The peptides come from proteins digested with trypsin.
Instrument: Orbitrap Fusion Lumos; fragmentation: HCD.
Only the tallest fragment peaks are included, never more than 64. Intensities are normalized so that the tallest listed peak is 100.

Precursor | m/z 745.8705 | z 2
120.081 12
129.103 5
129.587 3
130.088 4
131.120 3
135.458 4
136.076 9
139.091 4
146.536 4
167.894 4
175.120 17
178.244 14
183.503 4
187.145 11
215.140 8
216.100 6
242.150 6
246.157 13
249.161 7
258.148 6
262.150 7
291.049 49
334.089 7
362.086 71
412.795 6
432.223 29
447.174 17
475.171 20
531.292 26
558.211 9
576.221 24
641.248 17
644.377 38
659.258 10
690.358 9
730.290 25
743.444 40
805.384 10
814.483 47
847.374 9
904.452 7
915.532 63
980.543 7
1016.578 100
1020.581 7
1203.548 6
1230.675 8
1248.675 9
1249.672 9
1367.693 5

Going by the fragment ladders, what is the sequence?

In neutral form, the 2+ precursor at m/z 745.8705 has a mass of 1489.726 Da.

From a start of water plus a proton (19.018), the y ions read from the C-terminal end:
y1 175.120: +156.102 = R
y2 246.157: +71.037 = A
y(n) 432.223: +186.066 = a gap that may be W, or A + D, or E + G (this step gives no order)
y(n) 531.292: +99.069 = V
y(n) 644.377: +113.085 = L/I
y(n) 743.444: +99.067 = V
y(n) 814.483: +71.039 = A
y(n) 915.532: +101.049 = T
y(n) 1016.578: +101.046 = T
The last y ion falls 474.16 short of MH+, which corresponds to residues left unassigned

Beginning at a proton (1.007), read the b ions from the N-terminus:
b(n) 291.049: +290.042 = residues left unassigned
b(n) 362.086: +71.037 = A
b(n) 475.171: +113.085 = L/I
b(n) 576.221: +101.050 = T
b(n) 847.374: +271.153 = residues left unassigned

What the steps support is <290.042>ALTTAVLV<186.066>AR; they leave the rest open. Leu and Ile weigh the same, so both are written L.

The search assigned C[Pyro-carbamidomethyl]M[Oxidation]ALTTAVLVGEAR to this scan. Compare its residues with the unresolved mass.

Gap 290.042 -> C[Pyro-carbamidomethyl]M[Oxidation] (290.039)
Gap 186.066 -> GE (186.064)
Calculated mass 1489.727 Da; observed 1489.726 Da.

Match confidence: 90%
Ion assignments: 175.120 y1, 246.157 y2, 432.223 y4, 531.292 y5, 644.377 y6, 743.444 y7, 814.483 y8, 915.532 y9, 1016.578 y10, 291.049 b2, 362.086 b3, 475.171 b4, 576.221 b5, 847.374 b8, 558.211 b5-H2O, 659.258 b6-H2O, 730.290 b7-H2O, 334.089 a3, 447.174 a4, 187.145 int(LT-CO), 215.140 int(LT)